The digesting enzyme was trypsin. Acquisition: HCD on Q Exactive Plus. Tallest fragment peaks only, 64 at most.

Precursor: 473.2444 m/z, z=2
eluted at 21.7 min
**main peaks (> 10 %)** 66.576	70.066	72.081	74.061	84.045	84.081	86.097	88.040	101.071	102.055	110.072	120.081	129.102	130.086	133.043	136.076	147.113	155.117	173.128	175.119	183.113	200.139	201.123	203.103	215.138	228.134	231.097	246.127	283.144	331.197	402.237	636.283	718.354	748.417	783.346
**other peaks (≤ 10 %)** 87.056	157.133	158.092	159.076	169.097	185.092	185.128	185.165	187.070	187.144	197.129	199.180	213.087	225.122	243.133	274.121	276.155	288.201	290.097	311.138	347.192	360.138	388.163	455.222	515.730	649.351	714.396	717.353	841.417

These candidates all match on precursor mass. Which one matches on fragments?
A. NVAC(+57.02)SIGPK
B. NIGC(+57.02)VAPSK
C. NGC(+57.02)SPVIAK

B fits best.

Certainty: confident
Ions assigned:
70.066  P immonium
72.081  V immonium
84.081  K-NH3 immonium
86.097  L/I immonium
87.056  a1
129.102  y1-H2O
130.086  y1-NH3
133.043  C(cam) immonium
147.113  y1
200.139  a2
228.134  b2
331.197  y3
388.163  internal GC(+57.02)VA
402.237  y4
718.354  y7